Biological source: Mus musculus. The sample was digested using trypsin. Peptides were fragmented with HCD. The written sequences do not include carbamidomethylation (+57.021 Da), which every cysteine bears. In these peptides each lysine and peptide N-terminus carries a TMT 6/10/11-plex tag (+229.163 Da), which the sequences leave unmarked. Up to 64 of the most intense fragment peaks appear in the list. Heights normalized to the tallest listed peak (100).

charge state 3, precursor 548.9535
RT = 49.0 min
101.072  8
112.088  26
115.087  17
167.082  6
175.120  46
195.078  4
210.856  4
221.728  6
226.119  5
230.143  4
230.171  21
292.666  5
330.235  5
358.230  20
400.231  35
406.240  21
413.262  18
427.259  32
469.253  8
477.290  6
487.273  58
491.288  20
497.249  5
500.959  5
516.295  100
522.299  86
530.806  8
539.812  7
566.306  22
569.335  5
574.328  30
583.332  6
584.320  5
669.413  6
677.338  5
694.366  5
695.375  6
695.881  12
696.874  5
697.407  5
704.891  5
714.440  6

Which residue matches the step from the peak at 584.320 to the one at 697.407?
The step is 113.087; leucine or isoleucine (L/I) has residue mass 113.084 and matches it.

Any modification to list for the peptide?
Yes, the peptide is modified: phosphorylation on S8.

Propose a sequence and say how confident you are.
QEPLRQPS(ph)PQR (prob. 0.99)

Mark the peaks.
101.07 (Imm-Q) | 112.09 (Imm-R-NH3) | 175.12 (y1+) | 226.12 (int. QP) | 230.17 (whole tag) | 330.24 (a1+) | 358.23 (b1+) | 400.23 (y3+) | 427.26 (b5++) | 487.27 (b2+) | 491.29 (b6++) | 516.30 (p-H3PO4+++) | 530.81 (b7-H2O++) | 539.81 (b7++) | 574.33 (b8-H3PO4++) | 584.32 (b3+) | 669.41 (a4+) | 694.37 (y6-H3PO4+) | 697.41 (b4+)